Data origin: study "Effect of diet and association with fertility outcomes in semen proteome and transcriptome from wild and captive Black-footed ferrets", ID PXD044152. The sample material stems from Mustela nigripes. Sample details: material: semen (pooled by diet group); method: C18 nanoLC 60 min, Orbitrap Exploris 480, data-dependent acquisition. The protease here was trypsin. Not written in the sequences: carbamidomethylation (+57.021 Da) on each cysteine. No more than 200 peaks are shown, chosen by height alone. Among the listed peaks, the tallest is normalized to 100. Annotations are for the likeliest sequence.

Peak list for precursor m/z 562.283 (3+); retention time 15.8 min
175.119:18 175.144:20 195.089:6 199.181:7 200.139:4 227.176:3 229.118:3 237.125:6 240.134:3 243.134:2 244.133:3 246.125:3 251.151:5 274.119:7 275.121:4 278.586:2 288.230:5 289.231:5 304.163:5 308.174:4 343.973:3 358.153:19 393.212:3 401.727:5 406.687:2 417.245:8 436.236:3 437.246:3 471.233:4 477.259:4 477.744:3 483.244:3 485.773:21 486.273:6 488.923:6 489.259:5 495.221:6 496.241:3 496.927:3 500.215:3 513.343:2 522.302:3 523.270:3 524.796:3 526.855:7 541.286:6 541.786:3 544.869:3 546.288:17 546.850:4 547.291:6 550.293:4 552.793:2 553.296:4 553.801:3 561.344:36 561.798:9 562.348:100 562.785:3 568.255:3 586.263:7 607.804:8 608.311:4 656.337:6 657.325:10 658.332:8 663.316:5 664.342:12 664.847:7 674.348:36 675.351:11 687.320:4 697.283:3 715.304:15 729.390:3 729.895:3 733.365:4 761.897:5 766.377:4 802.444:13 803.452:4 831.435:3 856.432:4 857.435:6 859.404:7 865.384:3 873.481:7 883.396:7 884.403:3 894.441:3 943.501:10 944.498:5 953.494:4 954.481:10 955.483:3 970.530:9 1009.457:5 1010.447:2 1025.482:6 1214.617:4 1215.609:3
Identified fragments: y1 (175.119), y2 (304.163), y3 (417.245), y4 (546.288), y5 (674.348), y6 (802.444), y6^2 (401.727), y7 (873.481), y7^2 (437.246), y8 (970.530), y8^2 (485.773), y9^2 (550.293), y10 (1214.617), y10^2 (607.804), y11^2 (664.342), y12^3 (488.923), b3 (358.153), b4 (471.233), b5 (586.263), b6 (715.304), b7^2 (406.687), b8 (883.396), y5-H2O (656.337), y5-NH3 (657.325), y6-NH3^2 (393.212), y8-NH3 (953.494), y8-NH3^2 (477.259), y9-H2O^2 (541.286), b5-H2O (568.255), b6-H2O (697.283), b8-H2O (865.384), int GH (195.089), int AK (200.139), int LD (229.118), int EI (243.134), int HL (251.151), int GHL (308.174), int HLDE (495.221), y8^2 M+1 (486.273), y12^3 M+1 (489.259), y9-H2O^2 M+1 (541.786), y4 M+1 (547.291), y10^2 M+1 (608.311), y5-NH3 M+1 (658.332), y11^2 M+1 (664.847), y5 M+1 (675.351), y6 M+1 (803.452), b8 M+1 (884.403), y10 M+1 (1215.609)
Peptide matches:
1. YGHLDEPAKQEIER, probability 99%
Theoretical neutral mass: 1683.8216 Da | Matched intensity: 50% | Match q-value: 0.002 | Neutral mass: 1683.827 Da | Specificity: one end was not made by the enzyme | Residues whose order the peaks leave open: Y1-G2